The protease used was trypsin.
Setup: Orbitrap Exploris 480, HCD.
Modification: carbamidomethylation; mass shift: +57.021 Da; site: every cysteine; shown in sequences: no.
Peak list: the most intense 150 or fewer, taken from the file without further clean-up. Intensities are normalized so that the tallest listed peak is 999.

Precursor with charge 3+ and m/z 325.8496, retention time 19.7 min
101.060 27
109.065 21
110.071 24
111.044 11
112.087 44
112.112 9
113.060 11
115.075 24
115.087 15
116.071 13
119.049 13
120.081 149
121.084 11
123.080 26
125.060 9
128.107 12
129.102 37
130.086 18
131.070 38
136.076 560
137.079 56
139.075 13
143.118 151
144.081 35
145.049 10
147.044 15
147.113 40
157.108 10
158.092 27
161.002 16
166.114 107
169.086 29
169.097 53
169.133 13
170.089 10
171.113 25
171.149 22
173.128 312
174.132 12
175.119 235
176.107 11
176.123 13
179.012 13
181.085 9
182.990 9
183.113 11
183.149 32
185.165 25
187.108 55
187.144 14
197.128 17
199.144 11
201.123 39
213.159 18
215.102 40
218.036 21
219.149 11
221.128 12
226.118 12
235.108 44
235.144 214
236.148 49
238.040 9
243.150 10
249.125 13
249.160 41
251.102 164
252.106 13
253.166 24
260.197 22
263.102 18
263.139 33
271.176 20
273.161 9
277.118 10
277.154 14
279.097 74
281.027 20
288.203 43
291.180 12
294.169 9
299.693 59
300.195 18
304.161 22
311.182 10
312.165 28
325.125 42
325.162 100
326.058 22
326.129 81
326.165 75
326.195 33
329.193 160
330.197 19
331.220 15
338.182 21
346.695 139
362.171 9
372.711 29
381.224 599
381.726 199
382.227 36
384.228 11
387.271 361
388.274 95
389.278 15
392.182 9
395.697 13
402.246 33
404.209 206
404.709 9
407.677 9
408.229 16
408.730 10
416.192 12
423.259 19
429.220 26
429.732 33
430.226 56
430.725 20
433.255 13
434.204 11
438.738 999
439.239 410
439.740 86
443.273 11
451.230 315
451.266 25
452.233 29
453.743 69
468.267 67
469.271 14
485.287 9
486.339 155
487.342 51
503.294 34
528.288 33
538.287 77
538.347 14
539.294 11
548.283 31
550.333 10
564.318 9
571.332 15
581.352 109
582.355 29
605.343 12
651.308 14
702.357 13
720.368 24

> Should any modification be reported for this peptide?
No reportable modification.

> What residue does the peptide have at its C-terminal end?
Arginine, i.e. R.

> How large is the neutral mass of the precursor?
974.527 Da, obtained as 3 × (m/z − 1.00728).

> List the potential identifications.
VDYLRPGR
Chance of being right: 0.99
Competing matches: -

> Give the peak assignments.
175.119 y1 | 329.193 y3 | 243.150 y4²⁺ | 299.693 y5²⁺ | 381.224 y6²⁺ | 438.738 y7²⁺ | 215.102 b2 | 157.108 y1-H2O | 158.092 y1-NH3 | 311.182 y3-H2O | 312.165 y3-NH3 | 468.267 y4-NH3 | 581.352 y5-NH3 | 291.180 y5-NH3²⁺ | 429.732 y7-H2O²⁺ | 430.226 y7-NH3²⁺ | 187.108 a2 | 249.160 internal YL-CO | 251.102 internal DY-CO | 277.154 internal YL | 279.097 internal DY | 392.182 internal DYL | 433.255 internal YLR | 548.283 internal DYLR | 112.087 R-NH3 immonium | 136.076 Y immonium | 137.079 Y immonium 13C | 176.123 y1 13C | 252.106 internal DY-CO 13C | 300.195 y5²⁺ 13C | 330.197 y3 13C | 381.726 y6²⁺ 13C | 382.227 y6²⁺ 13C2 | 430.725 y7-NH3²⁺ 13C | 439.239 y7²⁺ 13C | 439.740 y7²⁺ 13C2 | 469.271 y4-NH3 13C | 582.355 y5-NH3 13C

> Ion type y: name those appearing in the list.
y1, y3, y4, y5, y6 and y7.

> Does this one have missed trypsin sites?
Count: 0.